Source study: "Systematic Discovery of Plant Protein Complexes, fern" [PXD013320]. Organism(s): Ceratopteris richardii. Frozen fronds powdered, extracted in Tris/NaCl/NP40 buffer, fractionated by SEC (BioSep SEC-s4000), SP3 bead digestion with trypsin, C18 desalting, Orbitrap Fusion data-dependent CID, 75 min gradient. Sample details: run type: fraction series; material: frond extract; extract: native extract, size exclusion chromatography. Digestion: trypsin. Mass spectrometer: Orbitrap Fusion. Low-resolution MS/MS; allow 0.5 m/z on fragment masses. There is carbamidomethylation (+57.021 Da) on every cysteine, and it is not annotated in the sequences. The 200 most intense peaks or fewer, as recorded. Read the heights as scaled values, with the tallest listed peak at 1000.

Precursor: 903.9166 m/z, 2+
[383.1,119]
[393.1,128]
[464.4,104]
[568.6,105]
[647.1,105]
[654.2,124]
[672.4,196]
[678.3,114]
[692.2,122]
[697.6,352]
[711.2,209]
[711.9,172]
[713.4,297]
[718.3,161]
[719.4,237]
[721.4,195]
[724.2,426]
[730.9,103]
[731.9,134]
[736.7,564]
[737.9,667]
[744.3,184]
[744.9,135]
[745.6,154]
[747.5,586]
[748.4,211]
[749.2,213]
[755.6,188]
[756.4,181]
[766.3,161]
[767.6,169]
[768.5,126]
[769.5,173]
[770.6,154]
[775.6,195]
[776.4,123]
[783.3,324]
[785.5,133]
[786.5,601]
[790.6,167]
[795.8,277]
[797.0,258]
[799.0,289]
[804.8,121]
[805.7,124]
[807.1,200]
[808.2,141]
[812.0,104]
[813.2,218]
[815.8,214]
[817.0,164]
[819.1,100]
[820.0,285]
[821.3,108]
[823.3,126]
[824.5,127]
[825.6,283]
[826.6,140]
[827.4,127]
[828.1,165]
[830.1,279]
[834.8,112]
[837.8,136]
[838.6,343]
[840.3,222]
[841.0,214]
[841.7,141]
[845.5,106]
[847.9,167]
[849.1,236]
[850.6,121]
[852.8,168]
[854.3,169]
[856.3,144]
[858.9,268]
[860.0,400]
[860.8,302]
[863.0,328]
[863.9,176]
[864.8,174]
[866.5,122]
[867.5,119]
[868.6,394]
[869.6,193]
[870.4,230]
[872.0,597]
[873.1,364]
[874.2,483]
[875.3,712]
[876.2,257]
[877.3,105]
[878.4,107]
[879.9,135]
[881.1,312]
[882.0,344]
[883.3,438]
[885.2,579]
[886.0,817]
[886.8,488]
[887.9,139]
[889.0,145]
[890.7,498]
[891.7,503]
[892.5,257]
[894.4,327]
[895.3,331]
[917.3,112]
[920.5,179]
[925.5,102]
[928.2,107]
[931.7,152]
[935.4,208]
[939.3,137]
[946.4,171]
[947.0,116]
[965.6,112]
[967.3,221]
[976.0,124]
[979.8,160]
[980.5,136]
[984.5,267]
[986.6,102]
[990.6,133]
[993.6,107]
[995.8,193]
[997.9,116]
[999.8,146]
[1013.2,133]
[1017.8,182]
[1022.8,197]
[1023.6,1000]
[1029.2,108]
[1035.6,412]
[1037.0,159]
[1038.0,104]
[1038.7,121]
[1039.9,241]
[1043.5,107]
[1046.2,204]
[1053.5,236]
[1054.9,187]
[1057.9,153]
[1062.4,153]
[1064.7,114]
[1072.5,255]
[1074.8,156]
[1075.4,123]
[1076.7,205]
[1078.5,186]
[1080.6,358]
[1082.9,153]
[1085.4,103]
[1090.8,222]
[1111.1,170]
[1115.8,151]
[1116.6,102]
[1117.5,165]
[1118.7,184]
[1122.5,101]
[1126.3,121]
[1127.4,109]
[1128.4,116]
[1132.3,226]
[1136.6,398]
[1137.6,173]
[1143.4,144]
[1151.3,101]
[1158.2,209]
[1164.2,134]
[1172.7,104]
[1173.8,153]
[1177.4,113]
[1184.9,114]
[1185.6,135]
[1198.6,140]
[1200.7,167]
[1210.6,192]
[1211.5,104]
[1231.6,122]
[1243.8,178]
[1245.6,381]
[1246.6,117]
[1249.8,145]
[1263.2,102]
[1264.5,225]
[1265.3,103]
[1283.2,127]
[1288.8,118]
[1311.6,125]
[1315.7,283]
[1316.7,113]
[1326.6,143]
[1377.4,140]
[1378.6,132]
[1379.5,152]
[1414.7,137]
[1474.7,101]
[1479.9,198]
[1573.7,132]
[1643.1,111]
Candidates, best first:
1. NFMVDFMM[Oxidation]GGVSAAVSK [0.65]
2. NFMVDFM[Oxidation]MGGVSAAVSK [0.25]
Too few site-determining ions to place the modification firmly.
Protein: ADP/ATP translocase (KP509_09G042900, A0A8T2TZU9)
Protein positions: 80-96
Identified fragments for the first candidate:
y8: 718.3
y11 +MM[Oxidation]G: 1053.5
y12 +F: 1200.7
y13 +D: 1315.7
y14 +V: 1414.7
b3 +NFM: 393.1
b7: 885.2
b11: 1245.6
b14 +SAA: 1474.7
b15 +V: 1573.7
b10-18: 1128.4
precursor-18(2+): 895.3
b11 13C: 1246.6
y13 13C: 1316.7